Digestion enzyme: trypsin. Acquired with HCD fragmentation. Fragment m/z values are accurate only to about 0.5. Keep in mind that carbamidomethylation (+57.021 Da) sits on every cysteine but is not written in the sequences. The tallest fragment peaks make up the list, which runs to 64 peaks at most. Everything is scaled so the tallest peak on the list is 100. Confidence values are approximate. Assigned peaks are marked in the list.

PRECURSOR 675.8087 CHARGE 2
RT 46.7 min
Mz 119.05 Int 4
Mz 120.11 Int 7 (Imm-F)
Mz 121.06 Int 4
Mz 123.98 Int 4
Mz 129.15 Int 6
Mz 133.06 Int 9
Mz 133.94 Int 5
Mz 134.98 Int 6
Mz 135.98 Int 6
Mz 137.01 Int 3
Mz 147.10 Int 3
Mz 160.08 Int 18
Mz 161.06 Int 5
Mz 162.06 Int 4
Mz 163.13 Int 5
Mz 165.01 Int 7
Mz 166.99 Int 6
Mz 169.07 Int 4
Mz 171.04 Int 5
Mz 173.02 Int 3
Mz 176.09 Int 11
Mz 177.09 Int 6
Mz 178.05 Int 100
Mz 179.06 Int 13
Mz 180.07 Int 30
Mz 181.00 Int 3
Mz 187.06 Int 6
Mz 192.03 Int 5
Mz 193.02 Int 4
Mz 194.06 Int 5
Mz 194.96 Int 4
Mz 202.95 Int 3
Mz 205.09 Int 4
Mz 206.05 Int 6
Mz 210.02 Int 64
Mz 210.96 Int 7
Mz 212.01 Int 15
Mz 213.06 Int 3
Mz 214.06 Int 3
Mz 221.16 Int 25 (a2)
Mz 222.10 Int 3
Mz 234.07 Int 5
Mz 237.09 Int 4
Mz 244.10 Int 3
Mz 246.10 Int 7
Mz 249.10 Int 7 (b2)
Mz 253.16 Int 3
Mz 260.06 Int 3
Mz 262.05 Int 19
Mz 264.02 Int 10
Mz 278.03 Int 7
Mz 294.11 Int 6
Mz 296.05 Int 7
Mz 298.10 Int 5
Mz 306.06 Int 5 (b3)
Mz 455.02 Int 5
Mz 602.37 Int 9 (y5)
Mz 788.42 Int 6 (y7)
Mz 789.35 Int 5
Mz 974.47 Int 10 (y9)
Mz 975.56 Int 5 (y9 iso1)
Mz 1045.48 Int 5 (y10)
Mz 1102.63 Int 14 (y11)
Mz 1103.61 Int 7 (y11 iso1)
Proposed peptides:
#1 TFGAGEADCGLRP (65%)
Measured neutral mass: 1349.603 Da